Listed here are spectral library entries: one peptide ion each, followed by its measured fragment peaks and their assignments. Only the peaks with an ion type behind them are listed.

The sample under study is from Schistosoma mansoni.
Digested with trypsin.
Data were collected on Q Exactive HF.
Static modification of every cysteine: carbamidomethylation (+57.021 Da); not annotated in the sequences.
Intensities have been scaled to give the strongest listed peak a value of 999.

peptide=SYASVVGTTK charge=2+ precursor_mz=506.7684
72.0800  81 imm. V
74.0602  13 imm. T
84.0811  56 imm. K-17
129.1022  63 y(1)-18
136.0756  205 imm. Y
147.1124  47 y(1)
157.0969  11 internal VG
159.1125  16 internal SV-28
169.0967  11 internal SV-18
187.1070  15 internal SV
223.1070  999 a(2)
230.1494  15 y(2)-18
240.1333  57 internal ASV-18
248.1602  57 y(2)
251.1017  221 b(2)
258.1439  33 internal ASV
322.1381  21 b(3)
349.2069  29 y(3)
388.2172  58 y(4)-18
391.1576  14 b(4)-18
406.2285  148 y(4)
487.2860  24 y(5)-18
604.3644  77 y(6)
673.3878  22 y(7)-18
691.3973  277 y(7)
744.4225  108 y(8)-18
762.4341  447 y(8)
Reliability: 99%

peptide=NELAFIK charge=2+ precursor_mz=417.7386
84.0449  18 imm. E-18
84.0811  121 imm. K-17
86.0965  999 imm. L/I
102.0549  43 imm. E
120.0808  342 imm. F
129.1021  119 y(1)-18
130.0861  92 y(1)-17
147.1124  198 y(1)
242.1856  22 y(2)-18
260.1961  232 y(2)
357.1763  42 b(3)
407.2639  140 y(3)
428.2139  20 b(4)
478.3020  132 y(4)
Reliability: 90%